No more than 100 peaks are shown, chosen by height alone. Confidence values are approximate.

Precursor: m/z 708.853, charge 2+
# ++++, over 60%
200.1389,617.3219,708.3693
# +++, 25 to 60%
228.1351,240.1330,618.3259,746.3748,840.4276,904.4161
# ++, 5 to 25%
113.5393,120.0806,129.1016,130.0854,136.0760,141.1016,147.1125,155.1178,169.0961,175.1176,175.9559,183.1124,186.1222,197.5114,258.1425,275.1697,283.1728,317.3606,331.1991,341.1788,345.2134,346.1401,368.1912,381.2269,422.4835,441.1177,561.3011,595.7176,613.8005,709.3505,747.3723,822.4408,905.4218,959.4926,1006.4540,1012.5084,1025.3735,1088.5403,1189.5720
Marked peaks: y1-18 129.1016 | y1-17 130.0854 | y1 147.1125 | a2 200.1389 | b2 228.1351 | y2-17 258.1425 | y2 275.1697 | y5 561.3011 | y7 746.3748 | y7 M+1 747.3723 | y9 959.4926 | y10 1088.5403 | y11 1189.5720
Matches: {"NITENVGQSAQQK": "confident"}
Calculated mass: 1415.7005 Da; Intensity explained: 34%; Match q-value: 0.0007; Taxon: Saccharomyces cerevisiae; Measured neutral mass: 1415.691 Da

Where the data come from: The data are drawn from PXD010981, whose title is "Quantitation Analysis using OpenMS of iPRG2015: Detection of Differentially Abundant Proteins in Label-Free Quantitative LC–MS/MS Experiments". Derived from Saccharomyces cerevisiae. Recorded for this sample: strain: S288c (ATCC 204508); material: tryptic digest of whole cells with spiked-in protein digests; spike-in mixture: sample 1. The enzyme used for digestion was trypsin. MS2 spectra: HCD, acquired on Q Exactive.